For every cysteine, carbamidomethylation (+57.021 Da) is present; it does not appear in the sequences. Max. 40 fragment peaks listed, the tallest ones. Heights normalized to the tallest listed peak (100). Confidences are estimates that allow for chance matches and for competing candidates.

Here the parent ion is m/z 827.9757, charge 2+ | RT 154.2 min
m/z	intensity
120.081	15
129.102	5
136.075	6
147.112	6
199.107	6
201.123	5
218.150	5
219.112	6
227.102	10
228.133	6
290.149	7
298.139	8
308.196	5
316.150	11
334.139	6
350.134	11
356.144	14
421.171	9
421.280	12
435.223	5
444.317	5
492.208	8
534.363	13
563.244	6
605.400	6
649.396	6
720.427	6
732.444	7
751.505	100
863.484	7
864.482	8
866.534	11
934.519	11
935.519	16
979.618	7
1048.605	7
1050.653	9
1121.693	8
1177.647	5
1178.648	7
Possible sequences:
1. LSDFAAALDPPLLIAK: 0.99
Elemental formula: C78H127N17O22; Calculated monoisotopic mass: 1653.9342 Da; Precursor mass error: +1.6 ppm; Explained intensity: 66%; Cleavages seen: 10 of 15; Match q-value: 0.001; Neutral mass: 1653.937 Da; Order not shown by the fragments: L1-S2, F4-A5, P10-L12
Peak assignments:
ion	m/z
y1	147.11
y2	218.15
y4	444.32
y7	751.51
y8	866.53
y9	979.62
y10	1050.65
y11	1121.69
b2	201.12
b3	316.15
y1-H2O	129.10
b3-H2O	298.14
int FA	219.11
int FAA	290.15
int PPL	308.20
int DFA	334.14
int SDF	350.13
int SDFA	421.17
int PPLL	421.28
int PPLLI	534.36
int PPLLIA	605.40
imm. F	120.08

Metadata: This sample is of Mus musculus origin. Conditions of this sample: genotype: wild type. Digestion enzyme: trypsin. Measured on Q Exactive Plus (HCD).